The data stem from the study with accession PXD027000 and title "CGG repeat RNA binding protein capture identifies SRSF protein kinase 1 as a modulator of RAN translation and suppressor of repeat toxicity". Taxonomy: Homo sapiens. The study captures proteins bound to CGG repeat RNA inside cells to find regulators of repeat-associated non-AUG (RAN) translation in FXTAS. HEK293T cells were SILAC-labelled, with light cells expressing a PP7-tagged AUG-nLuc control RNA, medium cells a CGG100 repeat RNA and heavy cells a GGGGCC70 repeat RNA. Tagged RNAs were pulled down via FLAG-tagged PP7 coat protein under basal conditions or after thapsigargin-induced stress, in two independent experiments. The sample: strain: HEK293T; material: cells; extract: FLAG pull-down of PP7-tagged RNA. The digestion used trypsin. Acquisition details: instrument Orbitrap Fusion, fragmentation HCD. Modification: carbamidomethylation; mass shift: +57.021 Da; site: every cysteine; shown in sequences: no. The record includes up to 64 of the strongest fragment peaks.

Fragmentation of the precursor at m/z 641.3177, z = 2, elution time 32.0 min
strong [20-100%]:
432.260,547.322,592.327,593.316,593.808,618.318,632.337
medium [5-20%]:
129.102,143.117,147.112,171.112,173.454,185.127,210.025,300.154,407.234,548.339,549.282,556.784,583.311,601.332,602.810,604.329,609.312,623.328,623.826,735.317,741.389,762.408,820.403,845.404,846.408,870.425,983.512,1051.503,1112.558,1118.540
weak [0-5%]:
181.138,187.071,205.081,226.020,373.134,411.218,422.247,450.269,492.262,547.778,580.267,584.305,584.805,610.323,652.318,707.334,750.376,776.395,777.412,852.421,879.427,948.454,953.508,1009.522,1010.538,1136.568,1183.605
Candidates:
#1 GGGTGGPNHPPAPR(+10) (prob. 0.45)
Explained peaks: 185.13 y1 | 450.27 y4 | 547.32 y5 | 1009.52 y10 | 584.31 y12 2+ | 735.32 b9 | 432.26 y4-H2O | 584.81 y12 2+ isotope